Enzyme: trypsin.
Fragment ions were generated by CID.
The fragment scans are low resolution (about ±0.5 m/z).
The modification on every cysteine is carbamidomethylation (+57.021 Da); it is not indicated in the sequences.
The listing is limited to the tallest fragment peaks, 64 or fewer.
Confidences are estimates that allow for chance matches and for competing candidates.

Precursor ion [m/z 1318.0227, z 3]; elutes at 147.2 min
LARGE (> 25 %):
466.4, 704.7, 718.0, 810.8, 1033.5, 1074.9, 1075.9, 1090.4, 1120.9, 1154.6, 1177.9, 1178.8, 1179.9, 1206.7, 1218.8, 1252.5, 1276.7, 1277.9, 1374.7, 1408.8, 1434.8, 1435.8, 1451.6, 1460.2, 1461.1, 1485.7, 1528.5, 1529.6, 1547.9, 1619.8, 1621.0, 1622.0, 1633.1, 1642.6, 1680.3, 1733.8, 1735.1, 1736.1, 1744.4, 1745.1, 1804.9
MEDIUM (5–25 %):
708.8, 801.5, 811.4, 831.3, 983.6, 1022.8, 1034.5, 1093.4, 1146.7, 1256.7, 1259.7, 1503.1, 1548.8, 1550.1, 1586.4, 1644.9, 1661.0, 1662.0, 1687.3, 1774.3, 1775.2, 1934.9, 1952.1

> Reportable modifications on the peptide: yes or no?
Yes, the following: a heavy SILAC label on K9 and a heavy SILAC label on K36.

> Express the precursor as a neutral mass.
3951.046 Da, where the mass equals 3 times (m/z − 1.00728).

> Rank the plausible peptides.
DALLEELNK[+8.0142]GDLDLIILNFANPDMVGHSGMLEPTIK[+8.0142] - 99%

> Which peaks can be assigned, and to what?
466.4 y4; 704.7 y13(2+); 718.0 b13(2+); 831.3 b15(2+); 983.6 y9; 1033.5 y19(2+); 1074.9 b19(2+); 1090.4 y20(2+); 1146.7 y21(2+); 1206.7 b11; 1259.7 y23(2+) or y12-NH3; 1276.7 y12; 1277.9 y12 iso1; 1434.8 b13; 1435.8 b13 iso1; 1460.2 y27(2+); 1485.7 b27(2+); 1547.9 b14; 1548.8 b14 iso1; 1619.8 y15; 1621.0 y15 iso1; 1661.0 b15; 1662.0 b15 iso1; 1733.8 y16; 1735.1 b32-H2O(2+); 1744.4 b32(2+); 1804.9 y17; 1952.1 y18

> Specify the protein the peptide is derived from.
2,3-bisphosphoglycerate-independent phosphoglycerate mutase (gpmI, P64269), residues 375 to 410.